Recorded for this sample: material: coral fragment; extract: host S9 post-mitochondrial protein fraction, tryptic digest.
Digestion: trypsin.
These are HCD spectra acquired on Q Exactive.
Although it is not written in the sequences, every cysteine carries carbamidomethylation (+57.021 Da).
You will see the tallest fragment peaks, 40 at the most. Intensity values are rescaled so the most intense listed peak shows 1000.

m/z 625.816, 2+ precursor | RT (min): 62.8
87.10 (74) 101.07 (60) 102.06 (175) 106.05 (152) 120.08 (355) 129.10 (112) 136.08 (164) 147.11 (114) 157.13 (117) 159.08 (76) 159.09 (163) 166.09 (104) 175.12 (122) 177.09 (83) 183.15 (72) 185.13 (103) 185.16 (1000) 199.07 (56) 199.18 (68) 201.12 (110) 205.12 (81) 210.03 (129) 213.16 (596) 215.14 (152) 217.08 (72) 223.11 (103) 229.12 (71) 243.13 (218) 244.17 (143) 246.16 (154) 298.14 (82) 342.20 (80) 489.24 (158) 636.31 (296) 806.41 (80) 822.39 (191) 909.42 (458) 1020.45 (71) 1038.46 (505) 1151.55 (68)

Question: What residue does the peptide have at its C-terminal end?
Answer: Arginine (R).

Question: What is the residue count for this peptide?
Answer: 10 residues long.

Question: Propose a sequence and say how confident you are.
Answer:
1) VLESWFNEAR (90%)

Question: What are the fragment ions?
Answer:
175.12 y1
246.16 y2
489.24 y4
636.31 y5
822.39 y6
909.42 y7
1038.46 y8
1151.55 y9
213.16 b2
342.20 b3
1020.45 y8-H2O
185.16 a2
199.07 internal ES-H2O
215.14 internal LE-CO
217.08 internal ES
243.13 internal LE
102.06 imm. E
120.08 imm. F
159.09 imm. W

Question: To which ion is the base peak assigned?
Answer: m/z 185.16 is due to a2, that is, the first 2 residues (VL), charge 1+, minus CO.

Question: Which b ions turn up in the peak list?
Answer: b2 and b3.

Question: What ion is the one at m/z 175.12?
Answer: Ion y1 is the peak at m/z 175.12: the last residue (R), charge 1+.